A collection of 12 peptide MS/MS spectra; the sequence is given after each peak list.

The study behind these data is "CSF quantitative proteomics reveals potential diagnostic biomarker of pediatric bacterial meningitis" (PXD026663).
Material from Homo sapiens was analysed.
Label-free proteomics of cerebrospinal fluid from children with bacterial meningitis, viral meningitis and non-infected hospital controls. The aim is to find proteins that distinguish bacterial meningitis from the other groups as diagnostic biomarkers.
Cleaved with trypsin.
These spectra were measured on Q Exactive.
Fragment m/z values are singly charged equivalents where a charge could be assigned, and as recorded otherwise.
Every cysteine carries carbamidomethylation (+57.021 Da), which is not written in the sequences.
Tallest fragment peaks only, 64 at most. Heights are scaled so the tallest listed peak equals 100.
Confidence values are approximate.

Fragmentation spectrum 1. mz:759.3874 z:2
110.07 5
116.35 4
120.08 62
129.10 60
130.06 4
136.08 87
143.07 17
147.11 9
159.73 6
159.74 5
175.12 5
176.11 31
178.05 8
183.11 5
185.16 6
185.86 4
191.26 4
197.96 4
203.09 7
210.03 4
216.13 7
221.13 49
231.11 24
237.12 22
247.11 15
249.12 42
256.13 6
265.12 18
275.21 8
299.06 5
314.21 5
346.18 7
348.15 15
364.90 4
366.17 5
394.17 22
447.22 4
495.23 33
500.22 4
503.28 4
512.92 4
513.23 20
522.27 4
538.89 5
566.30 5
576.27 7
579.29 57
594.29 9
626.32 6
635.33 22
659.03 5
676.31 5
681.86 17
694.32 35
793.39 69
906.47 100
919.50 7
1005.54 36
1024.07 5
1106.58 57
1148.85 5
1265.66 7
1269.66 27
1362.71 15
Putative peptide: FTYTVLVDGCSKK
Confidence: 99%
Elemental formula: C68H108N16O21S; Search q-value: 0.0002; From protein: Collagen alpha-2(I) chain (COL1A2, P08123); Species: Homo sapiens
Fragment assignments:
y1: 147.11
y2: 275.21
y4: 522.27
y5: 579.29
y6: 694.32
y7: 793.39
y8: 906.47
y9: 1005.54
y9²⁺: 503.28
y10: 1106.58
y11: 1269.66
y11²⁺: 635.33
b2: 249.12
b4: 513.23
y1-H2O: 129.10
y6-H2O: 676.31
y11-H2O²⁺: 626.32
b2-H2O: 231.11
b3-H2O: 394.17
b4-H2O: 495.23
b5-H2O: 594.29
a2: 221.13
int. SK: 216.13
int. TY-CO: 237.12
int. TY-H2O: 247.11
int. TY: 265.12
int. TVL: 314.21
int. TYT-H2O: 348.15
int. TYT: 366.17
F immonium: 120.08
Y immonium: 136.08

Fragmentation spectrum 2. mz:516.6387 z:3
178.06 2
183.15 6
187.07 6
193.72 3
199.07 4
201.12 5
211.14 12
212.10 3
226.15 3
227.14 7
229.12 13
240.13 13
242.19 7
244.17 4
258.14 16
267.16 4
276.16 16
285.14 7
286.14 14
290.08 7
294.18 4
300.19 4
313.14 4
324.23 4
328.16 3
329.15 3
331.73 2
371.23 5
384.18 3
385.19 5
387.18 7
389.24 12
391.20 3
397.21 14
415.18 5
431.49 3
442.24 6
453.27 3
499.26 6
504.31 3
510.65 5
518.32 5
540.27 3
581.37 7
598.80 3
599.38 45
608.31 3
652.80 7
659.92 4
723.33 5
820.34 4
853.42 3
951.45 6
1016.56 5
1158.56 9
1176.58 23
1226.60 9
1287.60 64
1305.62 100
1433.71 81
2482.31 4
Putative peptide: VTIDARHRLPLEK
Confidence: 85%
Elemental formula: C68H118N22O19; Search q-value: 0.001; From protein: MORC family CW-type zinc finger protein 1 (MORC1, Q86VD1); Species: Homo sapiens
Fragment assignments:
y2: 276.16
y3: 389.24
y5: 599.38
y5²⁺: 300.19
b2: 201.12
y2-H2O: 258.14
y3-H2O: 371.23
y5-H2O: 581.37

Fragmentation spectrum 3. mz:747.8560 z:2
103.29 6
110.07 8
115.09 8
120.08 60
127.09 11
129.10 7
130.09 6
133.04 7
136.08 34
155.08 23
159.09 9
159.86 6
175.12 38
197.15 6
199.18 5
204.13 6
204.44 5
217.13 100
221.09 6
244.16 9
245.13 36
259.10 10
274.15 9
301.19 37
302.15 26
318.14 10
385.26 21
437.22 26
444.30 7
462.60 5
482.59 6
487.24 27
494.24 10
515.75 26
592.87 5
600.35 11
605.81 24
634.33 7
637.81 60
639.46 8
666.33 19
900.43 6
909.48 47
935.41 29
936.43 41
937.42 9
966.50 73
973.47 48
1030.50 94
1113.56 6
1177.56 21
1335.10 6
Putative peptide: YGPFGPEM[+15.9949]TNPLR
Confidence: 99%
Elemental formula: C67H99N17O20S; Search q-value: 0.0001; From protein: Autotaxin (ENPP2, Q13822); Species: Homo sapiens
Fragment assignments:
y1: 175.12
y3: 385.26
y5: 600.35
y8: 973.47
y8²⁺: 487.24
y9: 1030.50
y9²⁺: 515.75
y10: 1177.56
y11²⁺: 637.81
b2: 221.09
b3: 318.14
y8-CH4SO: 909.48
y9-CH4SO: 966.50
y11-CH4SO²⁺: 605.81
int. GP-CO: 127.09
int. GP: 155.08
int. PF-CO: 217.13
int. PF: 245.13
int. GPF: 302.15
F immonium: 120.08
Y immonium: 136.08

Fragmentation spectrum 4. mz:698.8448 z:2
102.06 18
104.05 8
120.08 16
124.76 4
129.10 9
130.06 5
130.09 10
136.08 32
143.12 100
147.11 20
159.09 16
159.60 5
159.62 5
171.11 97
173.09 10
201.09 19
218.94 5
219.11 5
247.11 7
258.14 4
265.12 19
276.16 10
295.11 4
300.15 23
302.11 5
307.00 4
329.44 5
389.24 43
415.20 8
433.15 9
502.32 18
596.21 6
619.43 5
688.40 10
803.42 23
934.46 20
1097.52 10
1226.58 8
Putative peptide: VAEYMDWILEK
Confidence: 99%
Elemental formula: C65H97N13O19S; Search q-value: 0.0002; From protein: Plasma kallikrein (KLKB1, P03952); Species: Homo sapiens
Fragment assignments:
y1: 147.11
y2: 276.16
y3: 389.24
y4: 502.32
y5: 688.40
y6: 803.42
y7: 934.46
y8: 1097.52
y9: 1226.58
b2: 171.11
b3: 300.15
y1-H2O: 129.10
y1-NH3: 130.09
y2-H2O: 258.14
a2: 143.12
int. AE-CO: 173.09
int. AE: 201.09
int. YM: 295.11
int. DW: 302.11
int. DWI: 415.20
int. MDW: 433.15
int. YMDW: 596.21
E immonium: 102.06
M immonium: 104.05
Y immonium: 136.08
W immonium: 159.09

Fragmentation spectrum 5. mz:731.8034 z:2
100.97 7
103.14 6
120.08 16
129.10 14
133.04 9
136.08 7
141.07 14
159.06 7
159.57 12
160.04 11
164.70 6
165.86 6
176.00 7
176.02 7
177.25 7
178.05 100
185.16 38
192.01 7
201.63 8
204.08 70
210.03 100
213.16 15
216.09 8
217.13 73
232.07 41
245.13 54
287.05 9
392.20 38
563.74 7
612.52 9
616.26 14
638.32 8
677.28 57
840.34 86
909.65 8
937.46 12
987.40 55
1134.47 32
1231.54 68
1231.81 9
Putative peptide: CAPFFYGGCGGNR
Confidence: 90%
Elemental formula: C63H87N19O18S2; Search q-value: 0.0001; From protein: Amyloid-beta precursor protein (APP, P05067); Species: Homo sapiens
Fragment assignments:
y7: 677.28
y8: 840.34
y9: 987.40
y10: 1134.47
y11: 1231.54
y11²⁺: 616.26
b2: 232.07
a1: 133.04
a2: 204.08
int. PF-CO: 217.13
int. PF: 245.13
int. PFF: 392.20
F immonium: 120.08
Y immonium: 136.08

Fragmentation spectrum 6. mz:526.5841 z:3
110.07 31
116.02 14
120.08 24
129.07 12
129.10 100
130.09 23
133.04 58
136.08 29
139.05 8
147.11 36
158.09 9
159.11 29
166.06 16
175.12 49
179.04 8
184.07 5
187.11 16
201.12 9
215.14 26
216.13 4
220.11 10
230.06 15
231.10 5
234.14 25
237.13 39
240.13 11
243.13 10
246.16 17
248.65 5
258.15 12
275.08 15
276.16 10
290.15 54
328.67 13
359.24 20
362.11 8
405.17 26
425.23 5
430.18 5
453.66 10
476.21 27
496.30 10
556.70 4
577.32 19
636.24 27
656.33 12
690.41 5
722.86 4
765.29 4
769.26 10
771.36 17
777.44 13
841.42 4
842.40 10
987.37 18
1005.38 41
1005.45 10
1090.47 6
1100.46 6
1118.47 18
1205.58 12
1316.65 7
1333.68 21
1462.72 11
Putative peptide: KTQSSGSGQGSEAPEK
Confidence: 90%
Elemental formula: C62H104N20O28; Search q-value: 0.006; From protein: Otoferlin (OTOF, Q9HC10); Species: Homo sapiens
Fragment assignments:
y1: 147.11
y2: 276.16
y3²⁺: 187.11
b11: 1005.45
y1-H2O: 129.10
y1-NH3: 130.09
y2-H2O: 258.15

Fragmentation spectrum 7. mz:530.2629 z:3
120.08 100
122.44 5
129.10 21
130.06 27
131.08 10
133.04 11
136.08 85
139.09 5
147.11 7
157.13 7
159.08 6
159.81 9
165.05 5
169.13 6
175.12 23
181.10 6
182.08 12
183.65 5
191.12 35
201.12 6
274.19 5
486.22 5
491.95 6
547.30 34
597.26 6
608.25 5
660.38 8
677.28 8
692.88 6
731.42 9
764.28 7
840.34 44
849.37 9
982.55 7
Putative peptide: ASGGTFSSYAISWVR
Confidence: 90%
Elemental formula: C72H105N19O22; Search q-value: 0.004
Fragment assignments:
y1: 175.12
y2: 274.19
y4: 547.30
y5: 660.38
y6: 731.42
b2: 159.08
b8-H2O: 677.28
a2: 131.08
int. IS: 201.12
F immonium: 120.08
Y immonium: 136.08

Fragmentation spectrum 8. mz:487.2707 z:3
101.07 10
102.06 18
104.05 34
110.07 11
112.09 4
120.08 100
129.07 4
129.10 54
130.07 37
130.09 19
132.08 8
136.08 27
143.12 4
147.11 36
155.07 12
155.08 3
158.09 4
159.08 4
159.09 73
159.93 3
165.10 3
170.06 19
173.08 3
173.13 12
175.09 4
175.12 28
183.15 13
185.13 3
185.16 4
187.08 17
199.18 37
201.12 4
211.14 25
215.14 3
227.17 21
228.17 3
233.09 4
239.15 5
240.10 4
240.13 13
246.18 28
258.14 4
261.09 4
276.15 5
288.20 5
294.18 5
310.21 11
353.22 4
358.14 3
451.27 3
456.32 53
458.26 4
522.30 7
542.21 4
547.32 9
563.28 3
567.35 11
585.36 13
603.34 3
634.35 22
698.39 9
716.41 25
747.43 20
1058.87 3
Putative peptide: QKITSWMEPIVK
Confidence: 90%
Elemental formula: C67H110N16O18S; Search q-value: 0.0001; From protein: Phosphatidylethanolamine-binding protein 4 (PEBP4, Q96S96); Species: Homo sapiens
Fragment assignments:
y1: 147.11
y2: 246.18
y4: 456.32
y5: 585.36
y6: 716.41
y1-H2O: 129.10
y1-NH3: 130.09
y5-H2O: 567.35
y6-H2O: 698.39
b2-H2O: 239.15
b2-NH3: 240.13
b2-H2O²⁺: 120.08
b3-NH3: 353.22
a1: 101.07
int. PI-CO: 183.15
int. PI: 211.14
int. IT: 215.14
int. ME-CO: 233.09
int. ME: 261.09
int. PIV: 310.21
int. MEP: 358.14
E immonium: 102.06
M immonium: 104.05
W immonium: 159.09

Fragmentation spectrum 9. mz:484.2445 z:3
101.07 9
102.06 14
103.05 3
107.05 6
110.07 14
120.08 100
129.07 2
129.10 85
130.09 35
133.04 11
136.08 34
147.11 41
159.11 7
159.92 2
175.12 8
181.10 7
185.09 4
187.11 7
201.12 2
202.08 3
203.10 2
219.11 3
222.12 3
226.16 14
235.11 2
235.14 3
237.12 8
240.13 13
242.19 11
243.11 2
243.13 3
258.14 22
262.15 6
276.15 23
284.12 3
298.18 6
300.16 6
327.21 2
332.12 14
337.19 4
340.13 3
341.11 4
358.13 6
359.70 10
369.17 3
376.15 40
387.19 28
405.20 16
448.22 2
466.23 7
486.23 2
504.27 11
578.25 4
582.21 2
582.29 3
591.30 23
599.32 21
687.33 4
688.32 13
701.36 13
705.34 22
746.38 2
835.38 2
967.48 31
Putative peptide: LKQNDFNSVEEK
Confidence: 99%
Elemental formula: C62H99N17O23; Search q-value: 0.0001; From protein: Complement component C7 (C7, P10643); Species: Homo sapiens
Fragment assignments:
y1: 147.11
y2: 276.15
y3: 405.20
y3²⁺: 203.10
y4: 504.27
y5: 591.30
y6: 705.34
b2: 242.19
b5: 599.32
b5²⁺: 300.16
b6: 746.38
y1-H2O: 129.10
y1-NH3: 130.09
y2-H2O: 258.14
y3-H2O: 387.19
y6-H2O: 687.33
y6-NH3: 688.32
y7-NH3: 835.38
b5-NH3: 582.29
int. SV-CO: 159.11
int. SV: 187.11
int. NS: 202.08
int. QN: 243.11
int. QND: 358.13
int. FNSV: 448.22
int. KQND: 486.23
Q immonium: 101.07
E immonium: 102.06
F immonium: 120.08

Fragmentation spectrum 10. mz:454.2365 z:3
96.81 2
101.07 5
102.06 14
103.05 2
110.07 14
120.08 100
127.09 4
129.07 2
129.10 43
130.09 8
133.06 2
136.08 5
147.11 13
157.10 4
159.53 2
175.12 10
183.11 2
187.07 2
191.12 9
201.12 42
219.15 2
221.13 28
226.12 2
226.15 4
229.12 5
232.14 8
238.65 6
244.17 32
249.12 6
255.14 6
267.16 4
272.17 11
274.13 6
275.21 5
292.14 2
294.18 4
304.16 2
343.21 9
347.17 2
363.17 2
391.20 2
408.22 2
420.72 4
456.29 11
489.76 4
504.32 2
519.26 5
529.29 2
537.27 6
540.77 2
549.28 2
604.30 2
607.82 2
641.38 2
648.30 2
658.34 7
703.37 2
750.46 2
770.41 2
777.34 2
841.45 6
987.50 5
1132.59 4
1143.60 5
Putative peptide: DLGPHAEGQLAPR
Confidence: 99%
Elemental formula: C58H93N19O19; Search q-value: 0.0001; From protein: Solute carrier family 38 member 10 (SLC38A10, Q9HBR0); Species: Homo sapiens
Fragment assignments:
y1: 175.12
y2: 272.17
y3: 343.21
y4: 456.29
y6: 641.38
y7: 770.41
y8: 841.45
y9²⁺: 489.76
y11: 1132.59
b2: 229.12
y2-NH3: 255.14
a2: 201.12
int. GPH: 292.14
int. GPHA: 363.17
Q immonium: 101.07
E immonium: 102.06
H immonium: 110.07

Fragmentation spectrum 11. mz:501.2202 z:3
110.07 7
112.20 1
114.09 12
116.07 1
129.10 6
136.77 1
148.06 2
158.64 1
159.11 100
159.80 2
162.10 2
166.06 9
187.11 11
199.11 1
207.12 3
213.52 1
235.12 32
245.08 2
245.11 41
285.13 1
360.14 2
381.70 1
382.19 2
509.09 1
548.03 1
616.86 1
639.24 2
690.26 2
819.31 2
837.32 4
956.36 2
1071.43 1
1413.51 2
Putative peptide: SVPHFSDEDKDPE
Confidence: 90%
Elemental formula: C64H92N16O26; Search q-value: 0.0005; From protein: Neuroendocrine protein 7B2 (SCG5, P05408); Species: Homo sapiens
Fragment assignments:
y1: 148.06
y2: 245.11
y3: 360.14
b2: 187.11
a2: 159.11
int. PH-CO: 207.12
int. PH: 235.12
int. DE: 245.08
int. HF: 285.13
int. PHF: 382.19
H immonium: 110.07

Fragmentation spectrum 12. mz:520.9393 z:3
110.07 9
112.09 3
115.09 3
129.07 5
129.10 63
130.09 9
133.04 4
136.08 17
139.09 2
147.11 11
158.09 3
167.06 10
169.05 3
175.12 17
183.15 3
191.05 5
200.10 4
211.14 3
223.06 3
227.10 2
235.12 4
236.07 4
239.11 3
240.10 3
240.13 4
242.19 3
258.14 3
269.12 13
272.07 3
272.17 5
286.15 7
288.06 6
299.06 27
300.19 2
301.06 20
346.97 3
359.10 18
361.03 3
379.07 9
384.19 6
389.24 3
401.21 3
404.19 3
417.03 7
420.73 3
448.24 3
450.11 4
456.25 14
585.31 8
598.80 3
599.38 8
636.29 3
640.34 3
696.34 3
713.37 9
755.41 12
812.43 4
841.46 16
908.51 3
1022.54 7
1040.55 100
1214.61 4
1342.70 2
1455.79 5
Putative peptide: YPHTHLVQQANPR
Confidence: 90%
Elemental formula: C69H105N23O19; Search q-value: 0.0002; From protein: Growth/differentiation factor 11 (GDF11, O95390); Species: Homo sapiens
Fragment assignments:
y1: 175.12
y2: 272.17
y5: 585.31
y6: 713.37
y7: 812.43
b5: 636.29
y1-NH3: 158.09
y6-NH3: 696.34
y8-NH3: 908.51
H immonium: 110.07
R-NH3 immonium: 112.09
Y immonium: 136.08